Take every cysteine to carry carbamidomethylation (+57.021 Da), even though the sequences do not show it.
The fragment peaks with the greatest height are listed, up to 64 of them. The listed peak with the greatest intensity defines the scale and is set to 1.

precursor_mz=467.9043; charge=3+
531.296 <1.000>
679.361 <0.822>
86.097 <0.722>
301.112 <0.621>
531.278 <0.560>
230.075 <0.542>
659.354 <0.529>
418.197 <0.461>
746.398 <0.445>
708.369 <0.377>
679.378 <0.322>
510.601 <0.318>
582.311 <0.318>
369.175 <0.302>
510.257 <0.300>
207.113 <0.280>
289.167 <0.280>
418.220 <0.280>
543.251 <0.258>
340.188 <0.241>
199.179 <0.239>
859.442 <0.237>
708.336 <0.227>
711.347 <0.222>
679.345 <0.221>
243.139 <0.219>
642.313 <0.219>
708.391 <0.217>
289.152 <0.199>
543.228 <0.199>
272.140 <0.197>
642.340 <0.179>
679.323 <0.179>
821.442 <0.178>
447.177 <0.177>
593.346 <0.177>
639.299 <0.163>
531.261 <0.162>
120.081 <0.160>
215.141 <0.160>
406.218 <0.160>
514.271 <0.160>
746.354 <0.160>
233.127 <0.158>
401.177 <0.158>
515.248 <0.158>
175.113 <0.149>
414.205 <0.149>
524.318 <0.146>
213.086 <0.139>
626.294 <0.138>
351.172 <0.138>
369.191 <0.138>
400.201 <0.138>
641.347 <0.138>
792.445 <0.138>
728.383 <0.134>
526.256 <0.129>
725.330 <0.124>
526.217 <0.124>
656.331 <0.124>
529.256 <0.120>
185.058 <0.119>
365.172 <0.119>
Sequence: DNALELSQLENR, 99%
Modified residues: none; Chemical formula: C57H96N18O23; Theoretical neutral mass: 1400.6896 Da; Explained intensity: 41%; Cleavages seen: 9 of 11; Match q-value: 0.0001; Source protein: Angiopoietin-related protein 2 (ANGPTL2, Q9UKU9); Observed mass: 1400.691 Da
Annotation:
86.097 → immonium L/I
230.075 → b2
272.140 → y2-NH3
289.167 → y2
301.112 → b3
400.201 → y3-H2O
401.177 → y3-NH3
414.205 → b4
418.197 → y3
514.271 → y4-NH3
515.248 → a5
526.217 → b5-NH3
531.296 → y4
543.251 → b5
639.299 → b6-NH3
641.347 → y5-H2O
642.313 → y5-NH3
656.331 → b6
659.354 → y5
728.383 → y6-H2O
746.398 → y6

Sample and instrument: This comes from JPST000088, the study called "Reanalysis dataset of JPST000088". organism=Homo sapiens. The digesting enzyme was trypsin. These spectra were measured on TripleTOF 5600.